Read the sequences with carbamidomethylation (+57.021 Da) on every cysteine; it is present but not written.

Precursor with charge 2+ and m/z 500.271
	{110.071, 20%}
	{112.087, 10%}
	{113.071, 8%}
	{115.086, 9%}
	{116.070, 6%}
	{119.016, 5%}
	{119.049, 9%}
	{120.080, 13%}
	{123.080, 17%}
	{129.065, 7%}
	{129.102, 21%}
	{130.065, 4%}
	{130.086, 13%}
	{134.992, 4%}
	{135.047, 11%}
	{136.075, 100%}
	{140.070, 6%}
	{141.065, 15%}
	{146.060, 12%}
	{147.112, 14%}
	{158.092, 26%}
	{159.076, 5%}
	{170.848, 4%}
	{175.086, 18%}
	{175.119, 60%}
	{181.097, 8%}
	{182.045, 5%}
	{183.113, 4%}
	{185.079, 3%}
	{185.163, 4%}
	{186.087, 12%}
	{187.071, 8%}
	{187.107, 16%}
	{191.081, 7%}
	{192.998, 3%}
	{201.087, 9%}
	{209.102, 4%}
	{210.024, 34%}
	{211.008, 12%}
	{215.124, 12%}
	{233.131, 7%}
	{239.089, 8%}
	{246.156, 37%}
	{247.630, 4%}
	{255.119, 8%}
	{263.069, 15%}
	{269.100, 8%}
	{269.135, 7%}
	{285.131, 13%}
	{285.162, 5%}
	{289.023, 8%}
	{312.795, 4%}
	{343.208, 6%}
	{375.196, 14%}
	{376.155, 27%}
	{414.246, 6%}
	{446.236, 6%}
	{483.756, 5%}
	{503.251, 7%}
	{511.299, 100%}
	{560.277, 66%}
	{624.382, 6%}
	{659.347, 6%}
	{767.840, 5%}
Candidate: LDM(ox)IPAPAR - 0.99
Monoisotopic mass: 998.5219 Da
Matched intensity: 30%
Bonds covered: 6 of 8
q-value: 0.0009
Taxon: Synechococcus elongatus
Neutral mass: 998.527 Da
Residues the ladder does not order: L1-M3
Ions assigned: [(175.12, "y1 +R"), (246.16, "y2 +A"), (343.21, "y3 +P"), (414.25, "y4 +A"), (511.30, "y5 +P"), (624.38, "y6 +I"), (376.16, "b3 +LDM(ox)"), (158.09, "y1-17"), (112.09, "imm(R-17)")]

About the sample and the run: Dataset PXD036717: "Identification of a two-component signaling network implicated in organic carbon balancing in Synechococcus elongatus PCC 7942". The analysed material came from Synechococcus elongatus PCC 7942 = FACHB-805. Recorded for this sample: strain: PCC 7942; material: cells; genotype: sucrose export strain (CscB-SPS); extract: streptavidin-enriched biotinylated proteins; comparison: ManS-APEX2 bait versus parent strain without fusion. Digestion was done with trypsin. MS instrument: Q Exactive. These are deconvoluted peaks, so an ion of higher charge, the precursor included, can appear at its 1+ m/z.